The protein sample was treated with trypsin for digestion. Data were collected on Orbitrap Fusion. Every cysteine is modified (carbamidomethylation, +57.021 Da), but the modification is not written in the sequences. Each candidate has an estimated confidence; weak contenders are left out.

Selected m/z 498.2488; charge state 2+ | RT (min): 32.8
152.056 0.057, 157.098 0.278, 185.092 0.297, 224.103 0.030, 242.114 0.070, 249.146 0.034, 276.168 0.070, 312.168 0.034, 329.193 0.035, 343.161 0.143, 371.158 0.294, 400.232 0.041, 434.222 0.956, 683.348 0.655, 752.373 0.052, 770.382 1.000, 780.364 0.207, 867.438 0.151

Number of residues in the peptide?
It has 11 residues.

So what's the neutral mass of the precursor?
994.483 Da; that is (m/z − 1.00728) times 2.

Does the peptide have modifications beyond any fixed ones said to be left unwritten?
No, none to report.

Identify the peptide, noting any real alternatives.
1. GAPSGEPAGPR, probability 0.99

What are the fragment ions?
157.098: int PS-CO, 185.092: int PS, 224.103: int PSG-H2O, 242.114: int PSG, 249.146: y5++, 312.168: y3-NH3, 329.193: y3, 371.158: int PSGE, 400.232: y4, 434.222: y9++, 683.348: y7, 752.373: y8-H2O, 770.382: y8, 867.438: y9

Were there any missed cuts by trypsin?
No.

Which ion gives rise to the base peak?
The annotation at m/z 770.382 is y8, which stands for the last 8 residues (SGEPAGPR), charge 1+.

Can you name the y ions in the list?
y3, y4, y5, y7, y8 and y9.